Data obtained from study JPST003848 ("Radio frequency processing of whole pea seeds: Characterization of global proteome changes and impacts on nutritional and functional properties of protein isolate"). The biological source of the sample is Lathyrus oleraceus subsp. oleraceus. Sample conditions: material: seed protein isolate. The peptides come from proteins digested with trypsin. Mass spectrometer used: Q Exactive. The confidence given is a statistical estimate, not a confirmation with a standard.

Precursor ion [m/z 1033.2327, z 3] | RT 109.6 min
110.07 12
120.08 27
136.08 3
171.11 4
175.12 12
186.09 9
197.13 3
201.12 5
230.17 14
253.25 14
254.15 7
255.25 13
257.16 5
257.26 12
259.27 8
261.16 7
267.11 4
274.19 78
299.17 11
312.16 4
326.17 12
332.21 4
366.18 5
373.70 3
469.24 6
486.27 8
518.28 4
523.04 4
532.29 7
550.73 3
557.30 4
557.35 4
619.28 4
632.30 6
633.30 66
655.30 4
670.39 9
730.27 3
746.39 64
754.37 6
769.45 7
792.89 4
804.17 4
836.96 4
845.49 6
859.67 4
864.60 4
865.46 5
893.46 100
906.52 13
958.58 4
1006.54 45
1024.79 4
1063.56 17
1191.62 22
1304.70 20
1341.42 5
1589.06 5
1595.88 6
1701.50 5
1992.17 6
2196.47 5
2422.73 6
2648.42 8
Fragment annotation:
175.12  y1
274.19  y2
486.27  y4
557.30  y5
670.39  y6
769.45  y7
906.52  y8
518.28  b3
633.30  b4
746.39  b5
893.46  b6
1006.54  b7
1063.56  b8
1191.62  b9
1304.70  b10
257.16  y2-NH3
469.24  y4-NH3
865.46  a6
171.11  int. LG
186.09  int. GQ
201.12  int. SL
261.16  int. IF
267.11  int. EH
299.17  int. LGQ
312.16  int. PDV
366.18  int. VEH
110.07  imm(H)
120.08  imm(F)
230.17  tag ion
Sequence: [TMT6plex]-SSNDIFLGQLASLVSTTVEHVIAPDVR (0.99)
Modified residues: a TMT 6/10/11-plex tag on the N-terminus | Precursor error: +3.4 ppm | Explained intensity: 75% | Protein match: DUF7906 domain-containing protein (KIW84_040843, A0A9D5AQQ6) | Residues: 306-332 | Stretches of unproven order: S1-N3, A11-E19, P24-D25